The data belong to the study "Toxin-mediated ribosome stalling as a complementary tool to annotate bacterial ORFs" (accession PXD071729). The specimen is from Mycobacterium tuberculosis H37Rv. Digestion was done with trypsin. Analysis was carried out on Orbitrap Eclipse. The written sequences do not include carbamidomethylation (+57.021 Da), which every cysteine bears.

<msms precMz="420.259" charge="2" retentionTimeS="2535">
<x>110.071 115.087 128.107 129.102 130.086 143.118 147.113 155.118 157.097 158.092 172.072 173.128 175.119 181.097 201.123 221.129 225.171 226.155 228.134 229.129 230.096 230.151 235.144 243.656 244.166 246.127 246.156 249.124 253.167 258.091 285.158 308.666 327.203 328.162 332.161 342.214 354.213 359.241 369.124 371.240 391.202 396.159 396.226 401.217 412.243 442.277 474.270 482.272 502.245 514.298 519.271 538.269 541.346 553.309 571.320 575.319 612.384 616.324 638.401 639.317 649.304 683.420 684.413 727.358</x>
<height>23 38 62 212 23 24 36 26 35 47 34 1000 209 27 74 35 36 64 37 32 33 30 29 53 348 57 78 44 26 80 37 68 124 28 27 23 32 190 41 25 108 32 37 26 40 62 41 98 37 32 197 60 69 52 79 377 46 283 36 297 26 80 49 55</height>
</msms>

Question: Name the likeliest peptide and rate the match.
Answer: GVAAVAPVR - very high, 99%

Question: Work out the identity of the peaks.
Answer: a2 at 129.102, y1 at 175.119, y7 at 683.420, y5 at 541.346, y4 at 442.277, y1-NH3 at 158.092, y6 at 612.384, b3 at 228.134, b2 at 157.097, y3-NH3 at 354.213, y3 at 371.240, y7++ at 342.214
Probably mixed in: RLPDALR [z=2] - y3 at 359.241, y4 at 474.270, b4 at 482.272, b5 at 553.309, y5 at 571.320